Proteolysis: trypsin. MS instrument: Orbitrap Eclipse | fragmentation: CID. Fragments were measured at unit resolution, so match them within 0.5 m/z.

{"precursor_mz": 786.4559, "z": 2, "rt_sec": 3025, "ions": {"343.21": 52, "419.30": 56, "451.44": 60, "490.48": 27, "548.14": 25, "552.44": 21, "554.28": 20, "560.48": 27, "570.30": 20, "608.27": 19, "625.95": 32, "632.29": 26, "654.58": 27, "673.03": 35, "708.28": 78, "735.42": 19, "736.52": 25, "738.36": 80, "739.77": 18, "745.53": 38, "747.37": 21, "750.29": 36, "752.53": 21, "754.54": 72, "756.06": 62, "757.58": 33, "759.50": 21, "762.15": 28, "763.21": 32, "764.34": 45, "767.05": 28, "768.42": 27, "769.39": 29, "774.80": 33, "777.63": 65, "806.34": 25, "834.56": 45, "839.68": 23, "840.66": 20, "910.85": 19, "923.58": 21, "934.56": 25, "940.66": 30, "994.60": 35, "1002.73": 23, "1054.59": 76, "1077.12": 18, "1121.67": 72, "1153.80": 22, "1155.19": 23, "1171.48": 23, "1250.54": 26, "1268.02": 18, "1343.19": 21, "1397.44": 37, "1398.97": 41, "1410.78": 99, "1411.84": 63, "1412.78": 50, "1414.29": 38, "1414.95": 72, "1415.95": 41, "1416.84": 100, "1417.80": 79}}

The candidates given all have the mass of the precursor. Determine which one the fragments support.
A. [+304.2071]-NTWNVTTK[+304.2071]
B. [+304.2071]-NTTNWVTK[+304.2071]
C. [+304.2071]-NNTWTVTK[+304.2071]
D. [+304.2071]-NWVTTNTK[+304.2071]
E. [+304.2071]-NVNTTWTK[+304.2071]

E, which is [+304.2071]-NVNTTWTK[+304.2071]. Matched fragment ions of the b and y series: 6 for A, 6 for B, 6 for C, 6 for D and 11 for E.

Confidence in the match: confident
Labelled peaks:
* 738.36 = y3
* 1054.59 = y6
* 1121.67 = b7
* 777.63 = prec-H2O²⁺
* 451.44 = y1
* 419.30 = b1
* 834.56 = b5
* 940.66 = y5
* 490.48 = a2
* 632.29 = b3
* 839.68 = y4
* 1153.80 = y7
* 552.44 = y2
* 923.58 = y5-NH3